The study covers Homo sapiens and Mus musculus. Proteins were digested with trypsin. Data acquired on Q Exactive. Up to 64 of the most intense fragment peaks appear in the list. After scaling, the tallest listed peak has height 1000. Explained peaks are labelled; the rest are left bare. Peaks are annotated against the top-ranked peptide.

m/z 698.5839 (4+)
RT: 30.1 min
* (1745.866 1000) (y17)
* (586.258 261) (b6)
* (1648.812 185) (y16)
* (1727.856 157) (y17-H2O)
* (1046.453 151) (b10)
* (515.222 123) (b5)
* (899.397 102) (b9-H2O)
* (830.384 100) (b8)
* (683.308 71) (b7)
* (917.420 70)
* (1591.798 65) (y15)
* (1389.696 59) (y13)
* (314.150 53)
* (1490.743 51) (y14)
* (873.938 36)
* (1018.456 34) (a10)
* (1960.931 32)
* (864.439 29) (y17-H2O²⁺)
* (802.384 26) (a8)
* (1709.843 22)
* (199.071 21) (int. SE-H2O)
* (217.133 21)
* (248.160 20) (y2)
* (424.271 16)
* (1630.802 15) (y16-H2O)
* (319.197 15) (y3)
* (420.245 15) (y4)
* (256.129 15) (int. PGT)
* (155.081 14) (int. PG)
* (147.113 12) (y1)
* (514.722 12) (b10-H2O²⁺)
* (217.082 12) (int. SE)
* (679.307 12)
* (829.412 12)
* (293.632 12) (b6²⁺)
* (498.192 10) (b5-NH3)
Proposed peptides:
1) RGEGDAPFSEPGTTSTQRPSSPETATK (0.99)
Modified residues: none | Calculated monoisotopic mass: 2790.3056 Da | Precursor error: +0.3 ppm | Explained intensity: 90% | Backbone bonds with an ion: 13 of 26 | Protein: Serine/arginine repetitive matrix protein 2 (SRRM2, Q9UQ35) | Neutral mass: 2790.306 Da